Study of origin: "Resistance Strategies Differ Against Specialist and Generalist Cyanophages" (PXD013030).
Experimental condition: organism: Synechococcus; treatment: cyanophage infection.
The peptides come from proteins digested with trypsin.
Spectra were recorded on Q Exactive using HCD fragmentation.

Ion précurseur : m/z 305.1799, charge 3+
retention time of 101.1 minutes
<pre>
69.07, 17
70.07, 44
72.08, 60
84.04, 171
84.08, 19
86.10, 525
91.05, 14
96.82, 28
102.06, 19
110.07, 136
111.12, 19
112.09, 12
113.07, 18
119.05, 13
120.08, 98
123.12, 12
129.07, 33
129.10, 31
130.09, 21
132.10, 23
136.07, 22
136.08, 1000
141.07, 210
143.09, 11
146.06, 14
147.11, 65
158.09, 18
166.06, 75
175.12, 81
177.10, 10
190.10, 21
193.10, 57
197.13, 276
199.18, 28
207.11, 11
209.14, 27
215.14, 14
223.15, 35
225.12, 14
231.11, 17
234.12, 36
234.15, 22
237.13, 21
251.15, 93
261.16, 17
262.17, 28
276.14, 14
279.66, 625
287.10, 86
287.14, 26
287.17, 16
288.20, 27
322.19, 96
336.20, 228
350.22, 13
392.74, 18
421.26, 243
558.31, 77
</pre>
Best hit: ELIHVFR
Certainty: near certain, 99%
Elemental formula: C43H68N12O10; Calculated mass: 912.5181 Da; Share of listed intensity explained: 53%; Backbone bonds with an ion: 6 of 6; Measured neutral mass: 912.518 Da
Matched peaks:
ion	m/z
immonium V	72.08
immonium E-18	84.04
immonium L/I	86.10
a1	102.06
immonium H	110.07
immonium R-17	112.09
immonium F	120.08
y1-17	158.09
y1	175.12
internal HV-28	209.14
a2	215.14
internal IH-28	223.15
b2-18	225.12
internal HV	237.13
internal IH	251.15
y6^3	262.17
y4^2	279.66
y2	322.19
y5^2	336.20
internal IHV	350.22
y6^2	392.74
y3	421.26
y4	558.31